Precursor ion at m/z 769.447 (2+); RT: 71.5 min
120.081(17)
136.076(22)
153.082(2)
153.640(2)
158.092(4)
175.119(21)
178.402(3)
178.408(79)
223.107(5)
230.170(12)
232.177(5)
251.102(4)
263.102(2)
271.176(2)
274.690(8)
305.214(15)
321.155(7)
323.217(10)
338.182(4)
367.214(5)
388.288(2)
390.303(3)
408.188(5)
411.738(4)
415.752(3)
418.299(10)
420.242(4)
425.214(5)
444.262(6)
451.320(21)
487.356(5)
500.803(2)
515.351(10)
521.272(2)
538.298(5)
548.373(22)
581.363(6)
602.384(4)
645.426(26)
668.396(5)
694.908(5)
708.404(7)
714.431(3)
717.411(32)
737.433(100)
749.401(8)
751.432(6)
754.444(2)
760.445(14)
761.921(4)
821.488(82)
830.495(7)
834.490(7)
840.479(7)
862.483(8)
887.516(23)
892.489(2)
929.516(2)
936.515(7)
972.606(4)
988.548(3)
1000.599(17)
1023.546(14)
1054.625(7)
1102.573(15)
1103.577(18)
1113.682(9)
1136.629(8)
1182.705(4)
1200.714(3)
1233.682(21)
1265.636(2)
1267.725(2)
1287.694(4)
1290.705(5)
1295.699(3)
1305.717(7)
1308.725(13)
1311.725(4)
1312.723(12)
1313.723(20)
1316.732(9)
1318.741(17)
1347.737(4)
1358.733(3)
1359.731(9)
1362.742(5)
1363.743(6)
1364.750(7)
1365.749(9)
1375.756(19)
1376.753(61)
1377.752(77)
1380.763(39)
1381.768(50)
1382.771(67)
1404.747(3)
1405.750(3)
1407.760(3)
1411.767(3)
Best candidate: (+304.21)-PLSDLGLISYR (50%); alternatively (+304.21)-PLSDLGLLSYR (50%)
I/L variants: identical fragment masses.
Neutral mass: 1536.879 Da
Assignments for the first candidate: y7 (821.488) | b4 (717.411) | b6 (887.516) | Y immonium (136.076) | y1 (175.119) | b7 (1000.599) | cleaved tag (305.214) | precursor-H2O 2+ (760.445) | y9 (1023.546) | b2 (515.351) | b8 (1113.682) | y10 (1136.629) | y8 (936.515) | b5 (830.495) | y2-NH3 (321.155) | y6 (708.404) | a2 (487.356) | y3-NH3 (408.188) | y3 (425.214) | y4 (538.298) | b3 (602.384) | y1-NH3 (158.092) | b9-H2O (1182.705) | y2 (338.182) | a7 (972.606) | b9 (1200.714) | y4-NH3 (521.272)

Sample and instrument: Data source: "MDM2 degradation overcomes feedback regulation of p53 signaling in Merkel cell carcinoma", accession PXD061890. The sample analysed here came from Homo sapiens. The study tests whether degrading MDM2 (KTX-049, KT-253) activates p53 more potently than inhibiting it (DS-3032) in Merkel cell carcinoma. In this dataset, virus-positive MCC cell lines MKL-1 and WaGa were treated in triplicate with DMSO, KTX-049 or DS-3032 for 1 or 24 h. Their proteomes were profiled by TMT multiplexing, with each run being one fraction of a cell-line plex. The digesting enzyme was trypsin. Acquisition details: instrument Orbitrap Fusion Lumos, fragmentation HCD.